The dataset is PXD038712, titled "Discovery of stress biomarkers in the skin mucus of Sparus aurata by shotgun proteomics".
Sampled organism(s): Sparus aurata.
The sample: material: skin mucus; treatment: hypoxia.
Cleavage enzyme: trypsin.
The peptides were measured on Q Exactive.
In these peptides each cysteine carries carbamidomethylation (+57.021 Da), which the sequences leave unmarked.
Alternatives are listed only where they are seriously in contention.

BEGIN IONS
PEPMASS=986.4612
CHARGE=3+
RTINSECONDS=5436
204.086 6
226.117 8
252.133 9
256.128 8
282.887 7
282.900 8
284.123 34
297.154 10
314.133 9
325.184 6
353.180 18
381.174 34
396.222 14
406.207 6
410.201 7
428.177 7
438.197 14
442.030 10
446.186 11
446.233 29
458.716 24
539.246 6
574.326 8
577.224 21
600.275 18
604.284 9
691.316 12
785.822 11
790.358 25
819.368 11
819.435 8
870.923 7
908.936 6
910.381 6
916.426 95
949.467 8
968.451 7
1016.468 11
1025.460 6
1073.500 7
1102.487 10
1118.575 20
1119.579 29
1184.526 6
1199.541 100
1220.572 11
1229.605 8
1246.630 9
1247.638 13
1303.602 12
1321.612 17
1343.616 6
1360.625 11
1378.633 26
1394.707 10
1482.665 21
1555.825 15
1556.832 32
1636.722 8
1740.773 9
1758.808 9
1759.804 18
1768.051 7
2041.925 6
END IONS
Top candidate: GPPGPPGSSGPQGFTGPPGEPGEPGASGPMGSR (good)
Calculated mass: 2956.3410 Da
Matched intensity: 59%
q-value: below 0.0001
Protein: Collagen, type I, alpha 1b (COL1A1, A0A671YFV1)
Organism: Sparus aurata
Measured neutral mass: 2956.362 Da
Order not shown by the fragments: G1-P3, G4-P5, P6-Q12, P18-E20, G22-E23, G25-A26, G28-R33
What each peak is: 226.117 (int. PQ); 252.133 (b3); 256.128 (int. TGP); 284.123 (int. PGE); 353.180 (int. TGPP); 381.174 (int. PPGE); 406.207 (b5); 438.197 (int. PGEPG); 458.716 (y10^2); 600.275 (y13^2); 604.284 (y6); 691.316 (y7); 790.358 (y17^2); 819.368 (y9); 916.426 (y10); 1016.468 (b12); 1073.500 (b13); 1102.487 (y12); 1199.541 (y13); 1220.572 (b14); 1303.602 (b15-H2O); 1321.612 (b15); 1360.625 (b16-H2O); 1378.633 (b16); 1482.665 (y16); 1636.722 (y18); 1758.808 (b20); 2041.925 (b23)